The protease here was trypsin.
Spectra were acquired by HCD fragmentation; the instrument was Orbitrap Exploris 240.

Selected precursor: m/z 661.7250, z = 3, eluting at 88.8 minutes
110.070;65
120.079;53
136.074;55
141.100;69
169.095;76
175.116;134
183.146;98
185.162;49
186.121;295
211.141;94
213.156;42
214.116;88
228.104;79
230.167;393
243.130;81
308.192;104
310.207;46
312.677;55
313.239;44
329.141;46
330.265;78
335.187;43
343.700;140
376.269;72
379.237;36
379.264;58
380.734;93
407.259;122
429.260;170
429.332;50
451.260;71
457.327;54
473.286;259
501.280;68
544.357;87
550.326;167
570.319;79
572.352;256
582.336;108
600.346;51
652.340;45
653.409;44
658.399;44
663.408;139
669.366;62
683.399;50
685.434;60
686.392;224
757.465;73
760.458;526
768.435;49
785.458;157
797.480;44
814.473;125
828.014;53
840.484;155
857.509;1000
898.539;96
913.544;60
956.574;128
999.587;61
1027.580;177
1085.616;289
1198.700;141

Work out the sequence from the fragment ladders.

The precursor ion (m/z 661.7250, charge 3+) has a neutral mass of 1982.153 Da.

Reading the y ions from the C-terminus, with water plus a proton (19.018) as the start:
y1 175.116: +156.098 = R
y3 451.260: +276.144 = a gap that could be L/I + Y
y4 550.326: +99.066 = V
y5 663.408: +113.082 = L/I
y6 760.458: +97.050 = P
y7 857.509: +97.051 = P
y8 956.574: +99.065 = V
y9 1085.616: +129.042 = E
y10 1198.700: +113.084 = L/I
The whole peptide (MH+) lies 784.46 above the last y ion, matching a stretch that the mass alone does not identify

b ladder, read from the N-terminal end, beginning with a proton (1.007):
b2 214.116: +213.109 = a gap that could be G + R, or N + V
b3 329.141: +115.025 = D
b4 686.392: +357.251 = K(+229.16)
b5 785.458: +99.066 = V
b6 898.539: +113.081 = L/I
b7 1027.580: +129.041 = E

Together the steps give [gap 213.109]DK(+229.16)VLEVPPLV[gap 276.144]R, with each open stretch written as its mass. Read L as L or I.

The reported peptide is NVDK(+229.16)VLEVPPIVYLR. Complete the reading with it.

213.109 = NV (calculated 213.111)
276.144 = YL (calculated 276.147)
The whole peptide comes to 1982.177 Da, against 1982.153 measured.

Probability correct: 99%
Labelled peaks: imm. Y (136.074) | y1 (175.116) | PI-CO internal (183.146) | VL-CO internal (185.162) | a2 (186.121) | PI internal (211.141) | VL internal (213.156) | b2 (214.116) | tag ion (230.167) | LE internal (243.130) | PPI internal (308.192) | PIV internal (310.207) | b3 (329.141) | b4-NH3++ (335.187) | b4++ (343.700) | y6++ (380.734) | VPPI internal (407.259) | y7++ (429.260) | K(+229.16)V-CO internal (429.332) | y3 (451.260) | K(+229.16)V internal (457.327) | DK(+229.16) internal (473.286) | y4 (550.326) | PPIVY internal (570.319) | VDK(+229.16) internal (572.352) | a4 (658.399) | y5 (663.408) | b4-NH3 (669.366) | PPIVYL internal (683.399) | DK(+229.16)VL internal (685.434) | b4 (686.392) | a5 (757.465) | y6 (760.458) | b5-NH3 (768.435) | b5 (785.458) | y12++ (828.014) | y7-NH3 (840.484) | y7 (857.509) | b6 (898.539) | y8 (956.574) | a7 (999.587) | b7 (1027.580) | y9 (1085.616) | y10 (1198.700)